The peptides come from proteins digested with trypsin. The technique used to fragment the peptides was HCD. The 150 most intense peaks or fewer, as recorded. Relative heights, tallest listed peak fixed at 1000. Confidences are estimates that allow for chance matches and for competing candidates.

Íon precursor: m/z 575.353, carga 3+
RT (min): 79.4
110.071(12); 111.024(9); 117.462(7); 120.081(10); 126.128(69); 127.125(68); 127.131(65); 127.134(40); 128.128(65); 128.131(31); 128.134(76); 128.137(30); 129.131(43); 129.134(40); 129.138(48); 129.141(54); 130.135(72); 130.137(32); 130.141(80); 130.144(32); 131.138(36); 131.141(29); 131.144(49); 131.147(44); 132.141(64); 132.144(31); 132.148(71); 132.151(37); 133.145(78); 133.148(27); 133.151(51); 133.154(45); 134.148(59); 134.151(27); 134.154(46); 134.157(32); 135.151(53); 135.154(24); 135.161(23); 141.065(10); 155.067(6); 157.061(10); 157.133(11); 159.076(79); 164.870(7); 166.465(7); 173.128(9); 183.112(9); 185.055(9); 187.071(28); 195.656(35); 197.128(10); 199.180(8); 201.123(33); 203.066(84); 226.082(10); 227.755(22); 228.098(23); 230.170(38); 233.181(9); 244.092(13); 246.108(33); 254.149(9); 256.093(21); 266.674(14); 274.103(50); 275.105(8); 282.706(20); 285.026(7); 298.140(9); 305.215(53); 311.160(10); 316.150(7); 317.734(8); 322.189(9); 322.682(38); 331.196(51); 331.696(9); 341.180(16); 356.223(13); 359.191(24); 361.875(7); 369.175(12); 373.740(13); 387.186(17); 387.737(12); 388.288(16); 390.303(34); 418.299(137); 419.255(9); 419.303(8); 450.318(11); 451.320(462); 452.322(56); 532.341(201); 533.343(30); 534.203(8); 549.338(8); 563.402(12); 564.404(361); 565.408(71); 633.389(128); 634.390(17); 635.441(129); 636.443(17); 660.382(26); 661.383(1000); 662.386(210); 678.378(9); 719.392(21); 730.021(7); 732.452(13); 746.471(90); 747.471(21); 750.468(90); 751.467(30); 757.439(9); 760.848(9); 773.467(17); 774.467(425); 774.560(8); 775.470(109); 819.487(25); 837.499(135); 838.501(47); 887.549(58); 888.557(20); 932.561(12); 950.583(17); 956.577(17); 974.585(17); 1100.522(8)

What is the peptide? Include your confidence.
{"[TMTpro]-INEILSN[Deamidated]ALK[TMTpro]": "confident, 99%"}

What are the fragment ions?
ion	m/z
reporter	126.128
reporter	127.125
reporter	127.131
reporter	127.134
reporter	128.128
reporter	128.131
reporter	128.134
reporter	128.137
reporter	129.131
reporter	129.134
reporter	129.138
reporter	129.141
reporter	130.135
reporter	130.137
reporter	130.141
reporter	130.144
reporter	131.138
reporter	131.141
reporter	131.144
reporter	131.147
reporter	132.141
reporter	132.144
reporter	132.148
reporter	132.151
reporter	133.145
reporter	133.148
reporter	133.151
reporter	133.154
reporter	134.148
reporter	134.151
reporter	134.154
reporter	134.157
reporter	135.151
reporter	135.154
reporter	135.161
internal N[Deamidated]A-CO	159.076
internal LS-CO	173.128
internal LS-H2O	183.112
internal SN[Deamidated]-H2O	185.055
internal N[Deamidated]A	187.071
internal LS	201.123
internal SN[Deamidated]	203.066
internal NE-H2O	226.082
internal NE	244.092
internal SN[Deamidated]A-H2O	256.093
internal SN[Deamidated]A	274.103
internal SN[Deamidated]A isotope	275.105
y(2)++	282.706
internal LSN[Deamidated]-H2O	298.140
intact tag	305.215
internal LSN[Deamidated]	316.150
internal LSN[Deamidated]A	387.186
a(1)+	390.303
b(1)+	418.299
y(5)++	419.255
b(1)+ isotope	419.303
y(1)+	451.320
y(1)+ isotope	452.322
b(2)+	532.341
b(2)+ isotope	533.343
y(2)+	564.404
y(2)+ isotope	565.408
a(3)+	633.389
a(3)+ isotope	634.390
y(3)+	635.441
y(3)+ isotope	636.443
b(3)+	661.383
b(3)+ isotope	662.386
y(4)-H2O+	732.452
a(4)+	746.471
a(4)+ isotope	747.471
y(4)+	750.468
y(4)+ isotope	751.467
b(4)-NH3+	757.439
b(4)+	774.467
b(4)+ isotope	775.470
y(5)-H2O+	819.487
y(5)+	837.499
y(5)+ isotope	838.501
b(5)+	887.549
b(5)+ isotope	888.557
y(6)+	950.583
b(6)-H2O+	956.577
b(6)+	974.585

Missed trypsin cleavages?
It has none.

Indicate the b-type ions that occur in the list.
b1, b2, b3, b4, b5 and b6.

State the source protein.
Heterogeneous nuclear ribonucleoprotein M (HNRNPM, P52272), residues 372 to 381.

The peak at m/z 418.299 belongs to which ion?
The peak at m/z 418.299 is b(1)+: the first residue (I), charge 1+.